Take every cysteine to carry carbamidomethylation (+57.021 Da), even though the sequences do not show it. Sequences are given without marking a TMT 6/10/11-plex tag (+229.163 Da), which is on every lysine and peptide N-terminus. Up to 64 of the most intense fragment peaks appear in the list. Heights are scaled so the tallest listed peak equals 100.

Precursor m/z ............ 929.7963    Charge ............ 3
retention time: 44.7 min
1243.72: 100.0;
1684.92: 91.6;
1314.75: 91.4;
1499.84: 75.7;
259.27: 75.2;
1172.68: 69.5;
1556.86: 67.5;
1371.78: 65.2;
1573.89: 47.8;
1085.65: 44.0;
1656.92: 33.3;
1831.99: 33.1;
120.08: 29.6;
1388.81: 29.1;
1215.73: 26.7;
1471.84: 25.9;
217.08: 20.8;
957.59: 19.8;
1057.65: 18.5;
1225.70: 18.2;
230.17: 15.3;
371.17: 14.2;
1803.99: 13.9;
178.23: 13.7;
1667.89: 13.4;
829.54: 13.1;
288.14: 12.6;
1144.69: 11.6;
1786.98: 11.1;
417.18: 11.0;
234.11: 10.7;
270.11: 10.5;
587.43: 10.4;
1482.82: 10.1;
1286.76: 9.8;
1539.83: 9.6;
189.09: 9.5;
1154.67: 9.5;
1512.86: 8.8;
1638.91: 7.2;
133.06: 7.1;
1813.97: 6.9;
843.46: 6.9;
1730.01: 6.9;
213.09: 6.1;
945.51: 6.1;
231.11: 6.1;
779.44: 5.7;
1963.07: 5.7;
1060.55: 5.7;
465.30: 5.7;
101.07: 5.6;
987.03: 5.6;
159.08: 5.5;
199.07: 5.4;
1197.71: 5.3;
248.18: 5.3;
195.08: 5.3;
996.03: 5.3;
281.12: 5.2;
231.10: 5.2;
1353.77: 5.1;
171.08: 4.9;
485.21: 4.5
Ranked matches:
- KQNQQSAAGQGQFGTEFASETD - 99%
PTMs: only the fixed ones
Mass error: +5.7 ppm
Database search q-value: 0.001
Precursor neutral mass: 2786.367 Da
Ions assigned:
mz,ion
587.43,b1
829.54,b3
957.59,b4
1085.65,b5
1172.68,b6
1243.72,b7
1314.75,b8
1371.78,b9
1499.84,b10
1556.86,b11
1684.92,b12
1831.99,b13
217.08,y2-H2O
1154.67,b6-H2O
1225.70,b7-H2O
1353.77,b9-H2O
1482.82,b10-NH3
1539.83,b11-NH3
1667.89,b12-NH3
1813.97,b13-H2O
1057.65,a5
1144.69,a6
1215.73,a7
1286.76,a8
1471.84,a10
1656.92,a12
1803.99,a13
159.08,SA internal
213.09,TE-H2O internal
231.10,TE internal
371.17,QNQ internal
101.07,immonium Q
120.08,immonium F
230.17,tag ion

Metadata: Taxon: Bacillus subtilis PY79. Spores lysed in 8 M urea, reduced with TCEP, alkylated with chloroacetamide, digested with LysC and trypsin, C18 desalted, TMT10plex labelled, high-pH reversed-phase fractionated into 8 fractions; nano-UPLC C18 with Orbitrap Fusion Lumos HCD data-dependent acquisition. Experimental condition: strain: PY79; material: mature spores; extract: high pH reversed-phase peptide fraction; fraction: 4. Proteolysis: trypsin.